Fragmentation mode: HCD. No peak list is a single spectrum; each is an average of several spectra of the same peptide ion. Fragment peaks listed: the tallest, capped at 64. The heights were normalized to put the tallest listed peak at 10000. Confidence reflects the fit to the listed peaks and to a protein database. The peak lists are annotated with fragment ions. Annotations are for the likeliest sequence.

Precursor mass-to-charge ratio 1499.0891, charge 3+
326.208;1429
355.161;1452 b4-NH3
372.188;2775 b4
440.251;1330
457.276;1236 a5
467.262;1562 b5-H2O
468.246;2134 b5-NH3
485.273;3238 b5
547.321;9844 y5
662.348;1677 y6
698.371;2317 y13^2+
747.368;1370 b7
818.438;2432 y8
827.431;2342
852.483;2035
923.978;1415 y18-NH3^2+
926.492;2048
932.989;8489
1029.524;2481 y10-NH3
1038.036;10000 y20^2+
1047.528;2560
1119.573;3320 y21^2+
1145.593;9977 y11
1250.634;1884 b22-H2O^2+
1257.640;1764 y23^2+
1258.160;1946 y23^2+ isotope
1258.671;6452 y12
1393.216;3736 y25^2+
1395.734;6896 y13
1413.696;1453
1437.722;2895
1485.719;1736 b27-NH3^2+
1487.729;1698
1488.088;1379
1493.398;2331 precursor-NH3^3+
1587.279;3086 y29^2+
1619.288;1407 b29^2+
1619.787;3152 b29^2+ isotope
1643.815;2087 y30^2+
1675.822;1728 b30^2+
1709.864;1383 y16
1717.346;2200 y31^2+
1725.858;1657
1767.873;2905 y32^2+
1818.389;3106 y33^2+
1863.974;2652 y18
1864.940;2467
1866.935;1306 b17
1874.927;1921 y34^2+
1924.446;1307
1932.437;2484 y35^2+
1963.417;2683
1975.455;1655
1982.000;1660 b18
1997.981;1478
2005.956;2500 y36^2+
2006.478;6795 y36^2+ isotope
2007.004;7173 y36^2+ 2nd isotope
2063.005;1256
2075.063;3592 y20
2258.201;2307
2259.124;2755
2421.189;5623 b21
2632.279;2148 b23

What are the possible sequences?
1. SVANLFDLTTFISSVDRDYLYPNPGSNIHIVNNGVDTSALR [confident, 99%]

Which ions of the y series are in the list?
y5, y6, y8, y11, y12, y13, y16, y18, y20, y21, y23, y25, y29, y30, y31, y32, y33, y34, y35 and y36.

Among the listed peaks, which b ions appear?
b4, b5, b7, b17, b18, b21, b23, b29 and b30.